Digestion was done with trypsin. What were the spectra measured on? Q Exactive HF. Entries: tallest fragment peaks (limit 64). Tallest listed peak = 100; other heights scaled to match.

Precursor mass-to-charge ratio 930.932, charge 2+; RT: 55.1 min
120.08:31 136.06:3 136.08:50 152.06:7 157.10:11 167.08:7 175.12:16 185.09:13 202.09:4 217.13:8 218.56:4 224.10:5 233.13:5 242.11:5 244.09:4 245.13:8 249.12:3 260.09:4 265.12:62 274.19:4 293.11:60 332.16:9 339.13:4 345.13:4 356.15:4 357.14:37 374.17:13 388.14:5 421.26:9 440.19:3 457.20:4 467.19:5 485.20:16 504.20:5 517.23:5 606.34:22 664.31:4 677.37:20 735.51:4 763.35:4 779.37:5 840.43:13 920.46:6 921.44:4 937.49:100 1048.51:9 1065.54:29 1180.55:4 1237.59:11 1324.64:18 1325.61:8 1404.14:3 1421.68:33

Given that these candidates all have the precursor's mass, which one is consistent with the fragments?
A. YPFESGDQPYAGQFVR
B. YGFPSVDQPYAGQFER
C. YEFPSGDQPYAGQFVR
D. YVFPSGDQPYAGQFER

C fits best.

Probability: 99%
Assignments:
120.08  Imm-F
136.08  Imm-Y
157.10  internal PS-28
167.08  internal PS-18
175.12  y1
185.09  internal PS
217.13  internal FP-28
224.10  internal PSG-18
242.11  internal PSG
244.09  internal DQ
245.13  internal FP
260.09  internal SGD
265.12  a2
274.19  y2
293.11  b2
332.16  internal FPS
357.14  internal PSGD
388.14  internal SGDQ
421.26  y3
440.19  b3
485.20  internal PSGDQ
606.34  y5
664.31  internal PYAGQF
677.37  y6
840.43  y7
920.46  y8-17
937.49  y8
1048.51  y9-17
1065.54  y9
1237.59  y11
1324.64  y12
1421.68  y13